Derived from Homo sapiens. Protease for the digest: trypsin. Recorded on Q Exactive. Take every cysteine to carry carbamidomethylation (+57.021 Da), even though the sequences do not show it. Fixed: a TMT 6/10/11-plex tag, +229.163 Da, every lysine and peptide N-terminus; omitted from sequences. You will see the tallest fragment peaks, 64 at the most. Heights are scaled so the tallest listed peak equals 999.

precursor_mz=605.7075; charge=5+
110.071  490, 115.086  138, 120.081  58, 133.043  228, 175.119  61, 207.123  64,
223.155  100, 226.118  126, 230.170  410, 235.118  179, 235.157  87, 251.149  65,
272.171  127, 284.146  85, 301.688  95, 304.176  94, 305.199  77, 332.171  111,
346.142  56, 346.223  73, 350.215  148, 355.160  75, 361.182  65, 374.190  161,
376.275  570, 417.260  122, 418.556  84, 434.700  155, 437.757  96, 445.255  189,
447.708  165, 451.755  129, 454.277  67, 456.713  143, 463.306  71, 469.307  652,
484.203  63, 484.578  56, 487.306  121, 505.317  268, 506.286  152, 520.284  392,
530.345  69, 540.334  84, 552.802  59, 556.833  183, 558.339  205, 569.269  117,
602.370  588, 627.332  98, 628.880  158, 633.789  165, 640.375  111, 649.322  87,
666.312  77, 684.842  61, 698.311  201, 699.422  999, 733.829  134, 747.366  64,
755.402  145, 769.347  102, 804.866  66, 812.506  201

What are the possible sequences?
RT(ph)PTM(ox)PQEEAAACPPHILPPEK - 0.99

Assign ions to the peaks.
110.071: H immonium, 133.043: C(cam) immonium, 207.123: internal-PH-CO, 223.155: internal-HI-CO, 226.118: internal-PQ, 230.170: cleaved tag, 235.118: internal-PH, 235.157: b2-H3PO4++, 251.149: internal-HI, 284.146: b2++, 301.688: y3++, 332.171: internal-PPH, 346.142: internal-PTM(ox), 350.215: y4++, 355.160: internal-PQE, 374.190: b4-H2O++, 376.275: y1, 445.255: internal-PPHI, 447.708: b5-H2O++, 456.713: b5++, 469.307: b2-H3PO4, 484.203: internal-PQEE, 487.306: y2-H2O, 505.317: y2, 558.339: internal-PPHIL, 569.269: b7++, 602.370: y3, 628.880: y9++, 633.789: b8++, 649.322: b9-H3PO4++, 684.842: b10-H3PO4++, 698.311: b9++, 699.422: y4, 733.829: b10++, 747.366: b4-H2O, 769.347: b11++, 804.866: b12++, 812.506: y5

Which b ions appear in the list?
b2, b5, b7, b8, b9, b10, b11 and b12.

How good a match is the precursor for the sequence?
Against the calculated m/z of 605.7076, the error is -0.1 ppm.